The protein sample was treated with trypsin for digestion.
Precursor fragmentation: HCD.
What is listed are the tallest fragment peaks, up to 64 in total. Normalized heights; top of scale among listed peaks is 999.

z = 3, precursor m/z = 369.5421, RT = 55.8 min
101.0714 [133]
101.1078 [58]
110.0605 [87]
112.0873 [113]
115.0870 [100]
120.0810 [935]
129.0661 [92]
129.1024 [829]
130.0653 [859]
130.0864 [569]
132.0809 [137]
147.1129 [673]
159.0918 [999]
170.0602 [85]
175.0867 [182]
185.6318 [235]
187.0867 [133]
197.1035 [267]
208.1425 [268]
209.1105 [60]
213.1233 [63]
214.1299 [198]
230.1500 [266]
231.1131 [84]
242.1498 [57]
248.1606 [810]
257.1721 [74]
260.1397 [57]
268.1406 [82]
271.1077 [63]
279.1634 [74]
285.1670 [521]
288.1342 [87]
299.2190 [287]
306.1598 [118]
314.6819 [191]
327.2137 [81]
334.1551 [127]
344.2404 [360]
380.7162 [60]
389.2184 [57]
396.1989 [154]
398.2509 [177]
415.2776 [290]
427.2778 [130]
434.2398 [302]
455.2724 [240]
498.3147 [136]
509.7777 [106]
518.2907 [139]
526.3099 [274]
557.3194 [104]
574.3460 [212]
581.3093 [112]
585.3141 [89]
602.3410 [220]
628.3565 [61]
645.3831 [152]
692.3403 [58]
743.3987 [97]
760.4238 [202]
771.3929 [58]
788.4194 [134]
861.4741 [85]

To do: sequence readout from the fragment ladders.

The uncharged mass of the precursor at m/z 369.5421 (3+) is 1105.604 Da.

We read the y series from the C-terminus, starting from water plus a proton (19.018):
y1 147.1129: +128.0951 = K
y2 248.1606: +101.0477 = T
y3 434.2398: +186.0792 = W
y4 581.3093: +147.0695 = F
From the last y ion up to MH+: 525.30 = a gap (residues unknown)

b ladder, read from the N-terminal end, beginning with a proton (1.007):
b(n) 129.0661: +128.0588 = a gap, perhaps Q, or A + G
b(n) 285.1670: +156.1009 = R
b(n) 398.2509: +113.0839 = L/I
b(n) 526.3099: +128.0590 = Q

These steps get as far as [128.0588]RLQFWTK, leaving the gaps open. Any L could be I.

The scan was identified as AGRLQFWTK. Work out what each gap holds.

Gap 128.0588 -> AG (128.059)
The whole peptide comes to 1105.603 Da, against 1105.604 measured.

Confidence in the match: very high
Fragment assignments: a2 (101.0714) | Imm-K (101.1078) | Imm-R-NH3 (112.0873) | Imm-F (120.0810) | b2 (129.0661) | y1-H2O (129.1024) | y1-NH3 (130.0864) | y1 (147.1129) | Imm-W (159.0918) | y3-NH3++ (209.1105) | int. GR (214.1299) | y2-H2O (230.1500) | int. LQ (242.1498) | y2 (248.1606) | a3 (257.1721) | int. WT-CO (260.1397) | b3-NH3 (268.1406) | b3 (285.1670) | int. WT (288.1342) | int. FW-CO (306.1598) | int. GRL (327.2137) | int. FW (334.1551) | int. LQF (389.2184) | b4 (398.2509) | y3 (434.2398) | int. GRLQ (455.2724) | a5 (498.3147) | y8-NH3++ (509.7777) | y8++ (518.2907) | b5 (526.3099) | y4 (581.3093) | y5-NH3 (692.3403)